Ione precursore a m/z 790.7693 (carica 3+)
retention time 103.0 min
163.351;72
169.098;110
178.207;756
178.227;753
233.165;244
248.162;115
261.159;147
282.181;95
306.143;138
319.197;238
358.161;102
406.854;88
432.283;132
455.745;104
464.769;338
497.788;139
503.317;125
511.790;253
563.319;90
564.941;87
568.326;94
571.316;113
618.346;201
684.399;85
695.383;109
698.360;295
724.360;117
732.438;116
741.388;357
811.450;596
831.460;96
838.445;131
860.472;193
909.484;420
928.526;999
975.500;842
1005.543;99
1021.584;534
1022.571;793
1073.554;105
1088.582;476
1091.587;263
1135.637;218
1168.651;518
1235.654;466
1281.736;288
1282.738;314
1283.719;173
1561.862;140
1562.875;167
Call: LAK(+114.04)ENAPAIIFIDEIDAIATK - secure
Formula: C107H176N26O34
Matched intensity: 44%
Bonds covered: 13 of 20
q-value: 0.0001
Neutral mass: 2369.286 Da
What each peak is: y2 248.16, y3 319.20, y4 432.28, y5 503.32, y6 618.35, y8 860.47, y9 975.50, y10 1088.58, y11 1235.65, b6 741.39, b7 838.45, b8 909.48, b9 1022.57, b9++ 511.79, b10 1135.64, b10++ 568.33, b6-NH3 724.36, b9-NH3 1005.54, internal AP 169.10, internal IF-CO 233.17, internal IF 261.16, internal PAI 282.18, internal IDE 358.16
Apparently also in the isolation window: SAFLAAHIPLFLYPFLHTVSK [z=3] - b3 306.14, y5 571.32, b7 698.36, b8 811.45, y8 928.53, b10 1021.58, y9 1091.59, b11 1168.65, b12 1281.74

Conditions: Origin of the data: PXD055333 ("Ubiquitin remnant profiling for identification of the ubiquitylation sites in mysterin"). Sample source (organism): Homo sapiens. Sample conditions: strain: HEK293T; material: cells; genotype: mysterin RING finger and RZ finger mutant (H4014N/H4509A) overexpression; extract: K-ε-GG ubiquitin remnant peptide enrichment. The sample was digested using trypsin. Acquisition: HCD on Orbitrap Fusion Lumos.